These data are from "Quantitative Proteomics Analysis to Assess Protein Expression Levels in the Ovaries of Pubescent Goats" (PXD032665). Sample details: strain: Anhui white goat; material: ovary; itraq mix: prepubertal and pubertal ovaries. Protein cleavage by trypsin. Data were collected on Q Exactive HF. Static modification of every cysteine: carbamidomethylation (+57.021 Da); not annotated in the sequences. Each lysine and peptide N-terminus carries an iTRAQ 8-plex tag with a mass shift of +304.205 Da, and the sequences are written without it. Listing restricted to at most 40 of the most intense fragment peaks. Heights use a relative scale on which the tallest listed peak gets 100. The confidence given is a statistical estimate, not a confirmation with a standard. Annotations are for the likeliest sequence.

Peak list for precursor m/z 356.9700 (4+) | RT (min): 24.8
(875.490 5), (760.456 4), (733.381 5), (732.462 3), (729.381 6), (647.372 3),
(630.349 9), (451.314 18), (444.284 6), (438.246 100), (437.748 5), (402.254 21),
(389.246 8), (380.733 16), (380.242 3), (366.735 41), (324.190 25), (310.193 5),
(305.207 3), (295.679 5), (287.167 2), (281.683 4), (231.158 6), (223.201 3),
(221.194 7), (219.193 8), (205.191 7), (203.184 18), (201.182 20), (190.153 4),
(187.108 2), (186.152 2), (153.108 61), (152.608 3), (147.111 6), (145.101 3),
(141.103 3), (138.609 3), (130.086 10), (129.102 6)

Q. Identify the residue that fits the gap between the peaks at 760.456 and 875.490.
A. For a gap of 115.034, the match is aspartate (D), with residue mass 115.027.

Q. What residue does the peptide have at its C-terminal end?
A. Lysine (K)

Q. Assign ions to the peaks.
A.
y1 +K 451.314
b1^2 +R 231.158
b2^2 +E 295.679
b3 +G 647.372
b3^2 324.190
b4 +L 760.456
b4^2 380.733
b5 +D 875.490
b5^2 438.246
b2-NH3^2 287.167
b3-NH3 630.349
a4 732.462

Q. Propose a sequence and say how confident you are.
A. REGLDVK
Certainty: firm
Close rivals: -

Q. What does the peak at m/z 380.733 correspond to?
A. The peak at m/z 380.733 comes from b4^2, that is, the first 4 residues (REGL), charge 2+.